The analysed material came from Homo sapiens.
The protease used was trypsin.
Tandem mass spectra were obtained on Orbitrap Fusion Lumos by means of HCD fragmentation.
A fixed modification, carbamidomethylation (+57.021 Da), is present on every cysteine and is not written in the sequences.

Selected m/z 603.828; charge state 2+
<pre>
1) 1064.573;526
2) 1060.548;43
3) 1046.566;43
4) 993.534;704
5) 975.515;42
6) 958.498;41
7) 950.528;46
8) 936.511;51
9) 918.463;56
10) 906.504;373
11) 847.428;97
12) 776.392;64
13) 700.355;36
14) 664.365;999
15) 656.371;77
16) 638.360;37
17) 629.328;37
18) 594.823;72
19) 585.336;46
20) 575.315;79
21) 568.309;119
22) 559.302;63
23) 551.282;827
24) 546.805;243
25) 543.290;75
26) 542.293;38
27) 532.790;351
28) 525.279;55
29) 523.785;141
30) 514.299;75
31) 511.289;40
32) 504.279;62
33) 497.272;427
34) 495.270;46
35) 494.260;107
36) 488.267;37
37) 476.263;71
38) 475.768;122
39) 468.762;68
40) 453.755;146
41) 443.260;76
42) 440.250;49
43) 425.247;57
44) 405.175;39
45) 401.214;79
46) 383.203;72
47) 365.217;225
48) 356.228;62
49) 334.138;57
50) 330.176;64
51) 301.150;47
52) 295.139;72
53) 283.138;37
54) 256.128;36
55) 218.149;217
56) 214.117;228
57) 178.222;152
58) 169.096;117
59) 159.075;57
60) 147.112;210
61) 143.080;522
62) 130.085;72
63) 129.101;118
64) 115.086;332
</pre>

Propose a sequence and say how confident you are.
AAASK[GG]LGEFAK, probability 99%

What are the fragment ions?
a2 115.086; y1-18 129.101; y1-17 130.085; b2 143.080; y1 147.112; internal AS 159.075; b3 214.117; y2 218.149; b4-18 283.138; b4 301.150; internal SK[GG] 330.176; internal GEF 334.138; internal K[GG]L 356.228; y3 365.217; internal ASK[GG]-18 383.203; internal ASK[GG] 401.214; internal GEFA 405.175; internal SK[GG]L-18 425.247; internal SK[GG]L 443.260; y7(2+) 453.755; y8-18(2+) 488.267; y4 494.260; y8(2+) 497.272; internal ASK[GG]L 514.299; y9-18(2+) 523.785; b5-18 525.279; y9(2+) 532.790; internal K[GG]LGE 542.293; b5 543.290; y5 551.282; y10-18(2+) 559.302; y10(2+) 568.309; p-18(2+) 594.823; b6-18 638.360; b6 656.371; y6 664.365; y7 906.504; y8-18 975.515; y8 993.534; y9-18 1046.566; b10 1060.548; y9 1064.573

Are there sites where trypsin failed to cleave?
No missed sites.

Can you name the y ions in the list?
y1, y2, y3, y4, y5, y6, y7, y8, y9 and y10.

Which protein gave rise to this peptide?
Serine/threonine-protein phosphatase 2A 65 kDa regulatory subunit A alpha isoform (PPP2R1A, P30153), residues 184 to 194 (other genes whose proteins hold it: 1).